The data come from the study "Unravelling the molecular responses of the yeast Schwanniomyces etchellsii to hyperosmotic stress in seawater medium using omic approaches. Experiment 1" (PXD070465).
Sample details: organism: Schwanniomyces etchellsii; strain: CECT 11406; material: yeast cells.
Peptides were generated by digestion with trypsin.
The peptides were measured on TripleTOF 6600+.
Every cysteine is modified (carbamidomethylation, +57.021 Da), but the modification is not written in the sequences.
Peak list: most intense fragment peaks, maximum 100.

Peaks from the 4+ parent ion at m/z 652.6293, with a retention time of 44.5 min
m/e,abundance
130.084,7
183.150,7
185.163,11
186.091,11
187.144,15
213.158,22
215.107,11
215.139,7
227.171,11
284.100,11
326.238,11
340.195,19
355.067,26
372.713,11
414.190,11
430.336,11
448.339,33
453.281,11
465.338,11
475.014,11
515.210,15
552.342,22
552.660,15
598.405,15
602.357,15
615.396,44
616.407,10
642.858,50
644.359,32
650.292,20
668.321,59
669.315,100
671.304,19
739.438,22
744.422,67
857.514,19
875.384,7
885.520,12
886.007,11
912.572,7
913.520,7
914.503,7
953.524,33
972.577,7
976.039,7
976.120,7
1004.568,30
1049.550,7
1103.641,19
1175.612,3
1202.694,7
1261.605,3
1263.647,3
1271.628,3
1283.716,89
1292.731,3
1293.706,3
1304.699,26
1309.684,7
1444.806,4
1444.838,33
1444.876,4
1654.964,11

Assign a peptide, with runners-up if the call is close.
LVLIANDVDPIELVVFLPALCRK
Confidence: high
Could also be: none close

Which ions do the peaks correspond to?
y1-NH3 130.084, a2 185.163, b2 213.158, b3 326.238, y6^2 372.713, internal-PIELV 552.342, b7 739.438, y6 744.422, y7 857.514, y15^2 885.520, b9 953.524, y8 1004.568, y9 1103.641, y10 1202.694, b12 1292.731, y12 1444.838, y14 1654.964